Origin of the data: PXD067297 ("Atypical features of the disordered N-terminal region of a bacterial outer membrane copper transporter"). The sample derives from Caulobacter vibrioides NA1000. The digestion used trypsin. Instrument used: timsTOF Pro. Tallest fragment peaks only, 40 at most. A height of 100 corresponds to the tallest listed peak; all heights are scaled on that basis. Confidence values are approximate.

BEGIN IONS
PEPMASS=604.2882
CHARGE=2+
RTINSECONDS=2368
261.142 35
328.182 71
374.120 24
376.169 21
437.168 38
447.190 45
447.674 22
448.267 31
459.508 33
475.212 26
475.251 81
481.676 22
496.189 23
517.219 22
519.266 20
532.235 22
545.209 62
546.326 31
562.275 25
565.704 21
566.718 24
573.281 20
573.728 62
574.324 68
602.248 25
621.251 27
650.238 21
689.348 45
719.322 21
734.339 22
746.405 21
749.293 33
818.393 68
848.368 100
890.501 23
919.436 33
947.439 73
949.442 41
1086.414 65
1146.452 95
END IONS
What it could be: {"VVEFVDEEIE": "almost certain, 99%"}
Formula: C54H82N10O21; Monoisotopic mass: 1206.5656 Da; Share of listed intensity explained: 34%; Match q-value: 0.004; Measured neutral mass: 1206.562 Da; Specificity: one end was not made by the enzyme; Order taken from the database: V1-E3, I9-E10
Peak annotations:
261.14  y_2
328.18  b_3
374.12  internal-DEE
475.25  b_4
546.33  a_5
574.32  b_5
689.35  b_6
818.39  b_7
919.44  a_8
947.44  b_8